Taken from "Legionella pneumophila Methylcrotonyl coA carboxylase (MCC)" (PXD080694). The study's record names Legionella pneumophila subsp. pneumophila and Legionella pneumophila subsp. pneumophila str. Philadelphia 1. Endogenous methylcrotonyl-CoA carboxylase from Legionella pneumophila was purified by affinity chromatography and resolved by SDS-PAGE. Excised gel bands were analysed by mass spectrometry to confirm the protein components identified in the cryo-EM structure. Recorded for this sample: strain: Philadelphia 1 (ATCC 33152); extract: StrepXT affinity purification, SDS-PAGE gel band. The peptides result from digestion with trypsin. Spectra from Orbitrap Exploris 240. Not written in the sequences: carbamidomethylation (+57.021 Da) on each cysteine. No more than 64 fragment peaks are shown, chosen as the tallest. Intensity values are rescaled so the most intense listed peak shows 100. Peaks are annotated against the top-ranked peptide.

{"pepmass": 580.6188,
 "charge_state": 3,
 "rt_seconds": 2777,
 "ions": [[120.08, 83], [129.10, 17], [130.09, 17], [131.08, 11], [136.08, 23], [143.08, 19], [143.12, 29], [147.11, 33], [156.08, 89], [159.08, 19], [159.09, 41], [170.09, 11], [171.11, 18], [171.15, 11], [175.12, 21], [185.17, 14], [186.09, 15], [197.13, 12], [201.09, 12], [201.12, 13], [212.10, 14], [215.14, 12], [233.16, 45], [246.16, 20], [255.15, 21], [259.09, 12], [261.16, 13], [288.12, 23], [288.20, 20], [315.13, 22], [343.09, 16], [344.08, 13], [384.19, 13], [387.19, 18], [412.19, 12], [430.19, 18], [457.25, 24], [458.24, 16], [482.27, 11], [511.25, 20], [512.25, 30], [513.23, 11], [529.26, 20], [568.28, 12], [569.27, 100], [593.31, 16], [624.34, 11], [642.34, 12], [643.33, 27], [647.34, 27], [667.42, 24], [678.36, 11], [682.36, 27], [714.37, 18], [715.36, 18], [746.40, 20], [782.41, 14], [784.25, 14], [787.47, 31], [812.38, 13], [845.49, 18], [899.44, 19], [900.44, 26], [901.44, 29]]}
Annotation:
| m/z | ion |
|---|---|
| 156.08 | y1 +H |
| 255.15 | y2 +V |
| 384.19 | y3 +E |
| 512.25 | y5 +GA |
| 569.27 | y6 +G |
| 682.36 | y7 +L |
| 143.08 | b2 +AA |
| 430.19 | b5 +TGE |
| 529.26 | b6 +V |
| 412.19 | b5-H2O |
| 511.25 | b6-H2O |
| 624.34 | b7-H2O |
| 782.41 | b9-H2O |
| 186.09 | int GGA |
| 288.12 | int TGE |
| 315.13 | int GGAE |
| 387.19 | int TGEV |
What it could be:
#1 AATGEVISAEELGGAEVH | 0.99
Monoisotopic mass: 1738.8374 Da
Error: -1.6 ppm
Share of listed intensity explained: 33%
Backbone bonds with an ion: 9 of 17
Source protein: Propionyl CoA carboxylase beta subunit (lpg1827, Q5ZUH1)
Taxon: Legionella pneumophila
Precursor neutral mass: 1738.835 Da